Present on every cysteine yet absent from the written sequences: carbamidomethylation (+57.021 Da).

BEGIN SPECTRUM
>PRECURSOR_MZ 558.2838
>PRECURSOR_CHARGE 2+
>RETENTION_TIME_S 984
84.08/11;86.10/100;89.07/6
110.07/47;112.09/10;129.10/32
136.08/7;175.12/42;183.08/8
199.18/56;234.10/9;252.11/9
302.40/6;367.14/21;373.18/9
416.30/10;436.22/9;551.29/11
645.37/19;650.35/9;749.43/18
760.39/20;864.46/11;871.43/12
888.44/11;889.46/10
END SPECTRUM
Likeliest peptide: GGHDVVVYNR - fairly high
Molecular formula: C48H74N16O15 | Calculated mass: 1114.5520 Da | Bond coverage: 4 of 9 | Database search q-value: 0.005 | Residues whose order the peaks leave open: G1-H3, V7-N9
Annotated peaks: 175.12 y1+, 551.29 y4+, 749.43 y6+, 864.46 y7+, 252.11 b3+, 367.14 b4+, 234.10 b3-H2O+, 110.07 immonium H, 112.09 immonium R-NH3, 136.08 immonium Y

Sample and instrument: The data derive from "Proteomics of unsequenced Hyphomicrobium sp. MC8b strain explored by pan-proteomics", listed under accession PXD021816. The material is from Hyphomicrobium sp. MC8b. The sample: strain: MC8b; material: cells; medium: mineral minimal medium; time: exponential phase; genome: PRJEB40967. Digestion enzyme: trypsin. The mass spectrometer used for acquisition was Q Exactive HF.